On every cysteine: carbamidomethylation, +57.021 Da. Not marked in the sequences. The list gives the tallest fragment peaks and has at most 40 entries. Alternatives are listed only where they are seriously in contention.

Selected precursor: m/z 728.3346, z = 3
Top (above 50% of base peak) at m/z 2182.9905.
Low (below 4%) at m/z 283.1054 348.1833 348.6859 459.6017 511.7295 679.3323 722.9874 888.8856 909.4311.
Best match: RSYSTQGQNSTYDYSNRR 60%
Neutral mass: 2181.982 Da
Marked peaks:
2182.99	precursor
888.89	y15(2+)
511.73	b9(2+)
348.18	y5(2+)

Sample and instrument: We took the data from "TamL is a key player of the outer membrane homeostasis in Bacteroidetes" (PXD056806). Organism(s): Flavobacterium johnsoniae. Proteolysis was carried out with trypsin. The data come from timsTOF Pro.